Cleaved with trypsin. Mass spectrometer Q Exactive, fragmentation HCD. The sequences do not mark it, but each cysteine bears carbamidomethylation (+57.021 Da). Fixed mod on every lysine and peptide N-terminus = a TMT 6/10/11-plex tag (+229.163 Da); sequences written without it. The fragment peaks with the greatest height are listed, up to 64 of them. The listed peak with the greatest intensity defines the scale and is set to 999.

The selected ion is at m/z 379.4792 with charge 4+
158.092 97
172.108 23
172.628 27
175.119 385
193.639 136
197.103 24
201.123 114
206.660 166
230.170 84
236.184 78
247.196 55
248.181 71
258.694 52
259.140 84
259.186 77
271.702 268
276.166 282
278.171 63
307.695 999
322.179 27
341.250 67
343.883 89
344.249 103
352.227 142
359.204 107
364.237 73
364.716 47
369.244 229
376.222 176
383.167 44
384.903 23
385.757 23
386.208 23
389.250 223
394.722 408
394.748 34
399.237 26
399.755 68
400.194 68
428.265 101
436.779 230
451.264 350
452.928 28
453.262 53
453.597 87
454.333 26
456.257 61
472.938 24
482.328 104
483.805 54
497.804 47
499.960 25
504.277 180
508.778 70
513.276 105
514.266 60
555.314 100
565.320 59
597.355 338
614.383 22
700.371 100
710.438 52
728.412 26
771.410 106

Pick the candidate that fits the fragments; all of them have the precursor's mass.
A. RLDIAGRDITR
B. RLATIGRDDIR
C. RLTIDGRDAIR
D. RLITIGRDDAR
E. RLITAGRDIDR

A
b and y ions matched: 16 for A, 4 for B, 4 for C, 4 for D and 4 for E.

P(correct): 99%
Assigned peaks: {"y1-NH3": 158.092, "y1": 175.119, "b1(2+)": 193.639, "cleaved tag": 230.170, "y2-NH3": 259.140, "y2": 276.166, "b3(2+)": 307.695, "y5-NH3(2+)": 322.179, "y6(2+)": 359.204, "b4(2+)": 364.237, "b8(3+)": 376.222, "y7-NH3(2+)": 386.208, "y3": 389.250, "y7(2+)": 394.722, "b5(2+)": 399.755, "internal AGRD": 400.194, "b6(2+)": 428.265, "y8(2+)": 451.264, "b2-NH3": 482.328, "b7-NH3(2+)": 497.804, "y4": 504.277, "y9(2+)": 508.778, "b8-NH3(2+)": 555.314, "y10(2+)": 565.320, "b3-NH3": 597.355, "b3": 614.383, "y6-NH3": 700.371, "b4-NH3": 710.438, "y7-NH3": 771.410}